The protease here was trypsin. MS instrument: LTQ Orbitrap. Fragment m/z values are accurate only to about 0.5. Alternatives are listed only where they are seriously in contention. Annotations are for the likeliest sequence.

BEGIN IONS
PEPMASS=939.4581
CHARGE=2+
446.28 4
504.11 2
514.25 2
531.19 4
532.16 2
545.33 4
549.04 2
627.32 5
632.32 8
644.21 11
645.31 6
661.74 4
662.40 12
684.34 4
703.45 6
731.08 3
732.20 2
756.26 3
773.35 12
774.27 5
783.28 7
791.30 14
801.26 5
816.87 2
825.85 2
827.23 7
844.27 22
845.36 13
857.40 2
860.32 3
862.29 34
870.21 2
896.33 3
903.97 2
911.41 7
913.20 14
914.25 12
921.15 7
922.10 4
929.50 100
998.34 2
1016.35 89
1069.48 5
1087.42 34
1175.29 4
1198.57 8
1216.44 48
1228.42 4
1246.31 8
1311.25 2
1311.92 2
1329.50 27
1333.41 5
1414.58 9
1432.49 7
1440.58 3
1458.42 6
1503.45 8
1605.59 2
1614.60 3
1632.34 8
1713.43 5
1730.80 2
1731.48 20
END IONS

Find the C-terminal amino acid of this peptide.
Lysine [K].

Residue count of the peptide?
The peptide has 18 residues.

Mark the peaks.
y4 446.28, b5-H2O 531.19, y5 545.33, b5 549.04, y6 632.32, b6-H2O 644.21, b6 662.40, b7-H2O 773.35, b7 791.30, b8-H2O 844.27, y16^2 860.32, b8 862.29, y9-H2O 911.41, y9 929.50, y10-H2O 998.34, y10 1016.35, y11-H2O 1069.48, y11 1087.42, b11 1175.29, y12-H2O 1198.57, y12 1216.44, b12-H2O 1228.42, b12 1246.31, y13 1329.50, b13 1333.41, b14-H2O 1414.58, b14 1432.49, y14-H2O 1440.58, b15 1503.45, y15 1605.59, b16-H2O 1614.60, b16 1632.34, b17 1731.48

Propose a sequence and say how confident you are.
GTNFEIEASPEASVAEVK
Estimated confidence: 0.99
Lower-ranked matches: -

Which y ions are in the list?
y4, y5, y6, y9, y10, y11, y12, y13, y15 and y16.